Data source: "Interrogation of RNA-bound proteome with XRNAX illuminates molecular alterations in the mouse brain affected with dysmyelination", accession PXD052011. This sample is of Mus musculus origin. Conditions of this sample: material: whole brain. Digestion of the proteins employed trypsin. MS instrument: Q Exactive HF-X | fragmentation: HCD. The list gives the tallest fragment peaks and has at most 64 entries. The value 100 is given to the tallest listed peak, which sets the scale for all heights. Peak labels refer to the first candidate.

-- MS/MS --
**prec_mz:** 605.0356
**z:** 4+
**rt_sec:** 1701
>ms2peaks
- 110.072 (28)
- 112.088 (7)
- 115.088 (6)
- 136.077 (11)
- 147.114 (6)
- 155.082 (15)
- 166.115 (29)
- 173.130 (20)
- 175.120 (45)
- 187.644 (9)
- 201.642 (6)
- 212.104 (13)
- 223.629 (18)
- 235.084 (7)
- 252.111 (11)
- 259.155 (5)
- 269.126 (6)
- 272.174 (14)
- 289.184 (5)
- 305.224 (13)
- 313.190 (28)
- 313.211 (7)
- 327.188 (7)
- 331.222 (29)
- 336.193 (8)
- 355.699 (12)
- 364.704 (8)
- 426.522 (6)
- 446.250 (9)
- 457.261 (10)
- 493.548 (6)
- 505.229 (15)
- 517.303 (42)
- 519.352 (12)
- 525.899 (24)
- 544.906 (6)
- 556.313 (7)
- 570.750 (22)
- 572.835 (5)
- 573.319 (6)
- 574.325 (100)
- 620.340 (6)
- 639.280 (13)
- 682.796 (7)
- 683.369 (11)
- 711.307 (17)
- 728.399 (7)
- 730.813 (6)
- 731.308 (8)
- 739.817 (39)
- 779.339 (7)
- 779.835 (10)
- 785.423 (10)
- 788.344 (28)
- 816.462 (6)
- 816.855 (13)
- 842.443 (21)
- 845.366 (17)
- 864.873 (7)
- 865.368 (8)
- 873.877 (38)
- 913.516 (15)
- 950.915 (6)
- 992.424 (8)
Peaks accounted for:
y1	175.120
y2	331.222
y2^2	166.115
y3	446.250
y3^2	223.629
y9^2	505.229
y10^2	570.750
y11^2	639.280
y11^3	426.522
y12^2	682.796
y13^2	711.307
y14^2	739.817
y14^3	493.548
y15^2	788.344
y15^3	525.899
y16^2	816.855
y16^3	544.906
y17^2	845.366
y18^2	873.877
y20^2	950.915
b3	574.325
b5	728.399
b6	785.423
b7	842.443
y2-H2O	313.211
y9-NH3	992.424
y14-H2O^2	730.813
y14-NH3^2	731.308
y15-H2O^2	779.339
y15-NH3^2	779.835
y18-H2O^2	864.873
y18-NH3^2	865.368
b3-H2O	556.313
internal GP	155.082
internal GPG	212.104
internal GPGG	269.126
imm(H)	110.072
imm(R-NH3)	112.088
imm(Y)	136.077
Possible peptides:
* [TMTpro]-PDGPGGGPGGSHMGGNYGDDRR (confidence 0.99)
Calculated mass: 2416.0899 Da
Backbone bonds with an ion: 15 of 21
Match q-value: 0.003
Stretches of unproven order: P1-D2, G14-D19